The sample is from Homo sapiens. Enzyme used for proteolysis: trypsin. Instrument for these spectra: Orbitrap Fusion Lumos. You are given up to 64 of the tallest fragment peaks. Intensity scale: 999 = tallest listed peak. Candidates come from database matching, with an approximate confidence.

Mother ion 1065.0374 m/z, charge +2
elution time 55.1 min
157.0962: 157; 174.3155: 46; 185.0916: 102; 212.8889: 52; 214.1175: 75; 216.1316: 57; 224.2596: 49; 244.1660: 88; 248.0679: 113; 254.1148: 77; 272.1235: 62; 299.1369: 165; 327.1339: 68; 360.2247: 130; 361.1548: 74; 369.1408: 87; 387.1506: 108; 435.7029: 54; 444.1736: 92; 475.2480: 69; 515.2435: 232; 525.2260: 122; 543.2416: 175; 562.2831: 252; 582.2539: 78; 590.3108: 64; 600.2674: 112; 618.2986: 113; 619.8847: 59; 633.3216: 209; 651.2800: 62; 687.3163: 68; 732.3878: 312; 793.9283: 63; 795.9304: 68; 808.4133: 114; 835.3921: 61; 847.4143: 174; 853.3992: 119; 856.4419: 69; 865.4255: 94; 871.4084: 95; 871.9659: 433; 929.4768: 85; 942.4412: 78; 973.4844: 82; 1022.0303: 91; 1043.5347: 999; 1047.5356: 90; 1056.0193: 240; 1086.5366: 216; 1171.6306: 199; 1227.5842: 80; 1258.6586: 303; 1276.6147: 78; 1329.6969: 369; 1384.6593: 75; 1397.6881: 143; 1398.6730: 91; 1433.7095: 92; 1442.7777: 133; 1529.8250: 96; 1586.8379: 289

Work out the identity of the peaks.
360.2247: y3 +NVK
475.2480: y4 +D
562.2831: y5 +S
633.3216: y6 +A
732.3878: y7 +V
847.4143: y8 +D
1043.5347: y10 +PV
1171.6306: y11 +K
1258.6586: y12 +S
1329.6969: y13 +A
1442.7777: y14 +L
1529.8250: y15 +S
1586.8379: y16 +G
793.9283: y16^2
871.9659: y18^2 +GV
929.4768: y19^2 +N[+0.9840]
185.0916: b2 +SP
272.1235: b3 +S
387.1506: b4 +N[+0.9840]
444.1736: b5 +G
543.2416: b6 +V
600.2674: b7 +G
871.4084: b10 +SLA
1086.5366: b12 +SK
1397.6881: b15 +PVD
942.4412: b20^2
254.1148: b3-H2O
369.1408: b4-H2O
525.2260: b6-H2O
582.2539: b7-H2O
853.3992: b10-H2O
157.0962: a2
515.2435: a6
1056.0193: parent-H2O^2
214.1175: internal-NV

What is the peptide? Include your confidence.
{"SPSN[+0.9840]GVGSLASKPVDVASDNVK": 0.99}

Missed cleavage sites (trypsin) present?
No, none.

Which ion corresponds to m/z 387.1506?
m/z 387.1506 is identified as b4, representing the first 4 residues (SPSN), charge 1+.